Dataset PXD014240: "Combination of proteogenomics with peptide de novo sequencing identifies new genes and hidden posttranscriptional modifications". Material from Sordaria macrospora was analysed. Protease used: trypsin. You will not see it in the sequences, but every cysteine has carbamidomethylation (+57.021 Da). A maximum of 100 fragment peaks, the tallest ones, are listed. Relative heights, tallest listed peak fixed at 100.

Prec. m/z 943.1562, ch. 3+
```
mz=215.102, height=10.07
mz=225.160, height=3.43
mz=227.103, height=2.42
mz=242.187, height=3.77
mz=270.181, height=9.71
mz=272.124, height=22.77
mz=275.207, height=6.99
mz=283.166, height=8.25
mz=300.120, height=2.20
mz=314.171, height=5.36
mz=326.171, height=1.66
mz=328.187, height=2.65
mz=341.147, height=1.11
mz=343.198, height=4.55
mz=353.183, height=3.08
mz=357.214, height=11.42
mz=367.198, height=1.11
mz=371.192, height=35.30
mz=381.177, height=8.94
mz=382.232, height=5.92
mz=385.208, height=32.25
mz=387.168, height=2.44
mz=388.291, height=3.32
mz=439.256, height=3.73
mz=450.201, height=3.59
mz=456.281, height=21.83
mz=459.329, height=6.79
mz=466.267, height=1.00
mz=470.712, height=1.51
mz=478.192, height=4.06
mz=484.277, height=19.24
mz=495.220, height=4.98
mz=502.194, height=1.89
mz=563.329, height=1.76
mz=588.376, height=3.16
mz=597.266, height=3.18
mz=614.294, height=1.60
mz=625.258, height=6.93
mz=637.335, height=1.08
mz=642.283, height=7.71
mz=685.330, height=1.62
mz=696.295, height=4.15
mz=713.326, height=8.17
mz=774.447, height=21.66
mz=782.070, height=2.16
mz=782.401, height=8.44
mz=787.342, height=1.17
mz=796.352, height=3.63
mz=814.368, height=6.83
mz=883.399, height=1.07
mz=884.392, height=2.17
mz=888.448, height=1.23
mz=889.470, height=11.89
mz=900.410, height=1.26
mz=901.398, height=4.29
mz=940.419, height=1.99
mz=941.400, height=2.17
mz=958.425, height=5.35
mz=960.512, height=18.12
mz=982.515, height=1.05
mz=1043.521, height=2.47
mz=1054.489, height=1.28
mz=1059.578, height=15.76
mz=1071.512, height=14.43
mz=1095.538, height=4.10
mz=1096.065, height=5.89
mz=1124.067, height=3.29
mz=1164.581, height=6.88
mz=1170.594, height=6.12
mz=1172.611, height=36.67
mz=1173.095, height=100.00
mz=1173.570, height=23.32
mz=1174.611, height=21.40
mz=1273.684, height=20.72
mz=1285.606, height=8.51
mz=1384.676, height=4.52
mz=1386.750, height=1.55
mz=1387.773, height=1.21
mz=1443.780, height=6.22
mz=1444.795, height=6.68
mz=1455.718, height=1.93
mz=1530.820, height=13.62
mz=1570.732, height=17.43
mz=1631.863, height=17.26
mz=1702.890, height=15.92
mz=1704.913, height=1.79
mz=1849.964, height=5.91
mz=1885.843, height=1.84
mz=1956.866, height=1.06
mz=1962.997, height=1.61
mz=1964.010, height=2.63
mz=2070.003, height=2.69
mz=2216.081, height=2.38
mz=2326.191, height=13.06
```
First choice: VDVGIPGPENFATSGIVDVADWEALKK
Reliability: near certain, 99%
Modifications: none; Formula: C128H199N31O41; Calculated monoisotopic mass: 2826.4440 Da; Error: +1.0 ppm; Bonds covered: 23 of 26; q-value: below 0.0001; Species: Sordaria macrospora; Precursor neutral mass: 2826.447 Da
Matched peaks:
275.207: y2 +KK
388.291: y3 +L
459.329: y4 +A
588.376: y5 +E
774.447: y6 +W
889.470: y7 +D
960.512: y8 +A
1059.578: y9 +V
1174.611: y10 +D
1273.684: y11 +V
637.335: y11^2
1386.750: y12 +I
1443.780: y13 +G
1530.820: y14 +S
1631.863: y15 +T
1702.890: y16 +A
1849.964: y17 +F
1964.010: y18 +N
982.515: y18^2
1095.538: y20^2 +PE
1124.067: y21^2 +G
1172.611: y22^2 +P
215.102: b2 +VD
314.171: b3 +V
371.192: b4 +G
484.277: b5 +I
1384.676: b14
2326.191: y22-18
353.183: b4-18
466.267: b5-18
343.198: a4
456.281: a5
227.103: internal PE
242.187: internal LK
270.181: internal VGI
272.124: internal DVG
328.187: internal IVD
341.147: internal PEN
357.214: internal SGIV
381.177: internal PGPE
385.208: internal DVGI
387.168: internal WEA
495.220: internal PGPEN
502.194: internal ADWE
642.283: internal PGPENF
1444.795: y13 isotope